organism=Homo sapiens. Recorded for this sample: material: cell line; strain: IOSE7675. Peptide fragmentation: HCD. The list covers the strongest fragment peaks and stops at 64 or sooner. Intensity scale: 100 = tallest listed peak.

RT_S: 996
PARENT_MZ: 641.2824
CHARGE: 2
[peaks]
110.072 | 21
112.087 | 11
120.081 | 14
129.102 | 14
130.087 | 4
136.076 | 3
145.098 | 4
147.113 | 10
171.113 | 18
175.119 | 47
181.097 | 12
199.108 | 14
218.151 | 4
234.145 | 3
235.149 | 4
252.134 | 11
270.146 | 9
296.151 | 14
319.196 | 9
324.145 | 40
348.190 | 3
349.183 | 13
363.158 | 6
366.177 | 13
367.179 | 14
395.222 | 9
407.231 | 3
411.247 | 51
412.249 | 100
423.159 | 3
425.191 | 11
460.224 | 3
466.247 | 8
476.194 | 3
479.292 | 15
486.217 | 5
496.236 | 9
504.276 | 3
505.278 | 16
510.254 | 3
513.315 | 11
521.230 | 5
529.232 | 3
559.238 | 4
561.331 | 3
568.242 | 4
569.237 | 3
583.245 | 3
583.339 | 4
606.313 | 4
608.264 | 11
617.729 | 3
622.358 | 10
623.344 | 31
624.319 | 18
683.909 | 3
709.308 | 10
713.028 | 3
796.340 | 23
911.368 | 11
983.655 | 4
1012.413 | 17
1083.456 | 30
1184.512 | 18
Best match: PTATDSTSGDSSR (confidence 0.99)
PTMs: none | Molecular formula: C48H80N16O25 | Calculated mass: 1280.5481 Da | Cleavages seen: 10 of 12 | From protein: UV excision repair protein RAD23 homolog B (RAD23B, P54727) | Position in protein: 161-173 | Taxon: Homo sapiens
Labelled peaks: immonium R-NH3 at 112.087; a2 at 171.113; y1 at 175.119; b2-H2O at 181.097; b2 at 199.108; b3-H2O at 252.134; b3 at 270.146; y3 at 349.183; b5 at 486.217; y5 at 521.230; y6 at 608.264; y7 at 709.308; y8 at 796.340; y9 at 911.368; y10 at 1012.413; y11 at 1083.456; y12 at 1184.512